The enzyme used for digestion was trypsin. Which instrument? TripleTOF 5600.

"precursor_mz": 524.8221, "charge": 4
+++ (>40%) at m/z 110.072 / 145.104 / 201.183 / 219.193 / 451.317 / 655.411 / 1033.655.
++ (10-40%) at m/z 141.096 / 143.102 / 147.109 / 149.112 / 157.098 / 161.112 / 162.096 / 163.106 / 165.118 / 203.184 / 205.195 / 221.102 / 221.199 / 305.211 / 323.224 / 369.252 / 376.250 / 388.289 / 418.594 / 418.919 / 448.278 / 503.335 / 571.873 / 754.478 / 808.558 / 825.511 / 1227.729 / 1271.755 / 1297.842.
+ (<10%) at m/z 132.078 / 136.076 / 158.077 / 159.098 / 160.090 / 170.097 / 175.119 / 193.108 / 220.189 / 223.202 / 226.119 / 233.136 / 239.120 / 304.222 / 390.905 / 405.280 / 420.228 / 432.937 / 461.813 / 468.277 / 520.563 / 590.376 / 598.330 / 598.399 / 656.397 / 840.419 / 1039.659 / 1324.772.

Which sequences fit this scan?
1. (itraq8)-K(itraq8)APQHTAVGFK(itraq8) (99%)

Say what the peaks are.
110.072,H immonium
305.211,cleaved tag
390.905,b5³⁺
448.278,b7³⁺
451.317,y1
520.563,precursor-NH3⁴⁺
655.411,y3
754.478,y4
808.558,b2
825.511,y5
1033.655,b4
1271.755,b6
1324.772,b7-H2O